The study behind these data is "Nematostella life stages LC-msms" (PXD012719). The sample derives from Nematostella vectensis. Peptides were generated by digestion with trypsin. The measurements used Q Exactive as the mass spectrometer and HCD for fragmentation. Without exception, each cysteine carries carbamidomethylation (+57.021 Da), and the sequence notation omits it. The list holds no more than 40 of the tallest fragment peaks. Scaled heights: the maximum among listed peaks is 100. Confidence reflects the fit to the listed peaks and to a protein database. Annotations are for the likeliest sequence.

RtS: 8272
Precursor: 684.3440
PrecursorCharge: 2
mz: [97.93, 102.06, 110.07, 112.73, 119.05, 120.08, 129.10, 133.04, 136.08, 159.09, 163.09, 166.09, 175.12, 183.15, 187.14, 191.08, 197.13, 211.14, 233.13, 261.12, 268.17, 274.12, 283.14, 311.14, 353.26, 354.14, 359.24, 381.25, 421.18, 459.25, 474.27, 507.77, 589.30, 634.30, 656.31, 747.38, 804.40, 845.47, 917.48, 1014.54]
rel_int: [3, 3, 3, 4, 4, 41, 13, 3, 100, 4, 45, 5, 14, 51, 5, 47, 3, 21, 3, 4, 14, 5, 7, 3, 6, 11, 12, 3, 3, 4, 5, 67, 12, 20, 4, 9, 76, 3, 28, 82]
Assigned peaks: imm Y at 136.08, y9+ at 1014.54, y7+ at 804.40, y9++ at 507.77, internal PL-CO at 183.15, b1+ at 191.08, a1+ at 163.09, imm F at 120.08, y8+ at 917.48, internal PL at 211.14, y5+ at 634.30, y1+ at 175.12, internal PLG at 268.17, y3+ at 359.24, y10++ at 589.30, b2+ at 354.14, y6+ at 747.38, y4+ at 474.27, y8++ at 459.25, internal PLGLCD at 656.31, internal YP at 261.12, internal YP-CO at 233.13, internal PLGL at 381.25, imm C(cam) at 133.04
Peptide: [Carbamyl]-FYPLGLCDAIR, probability 90%
PTMs: carbamylation on the N-terminus; Formula: C62H94N16O17S; Cleavages seen: 9 of 10; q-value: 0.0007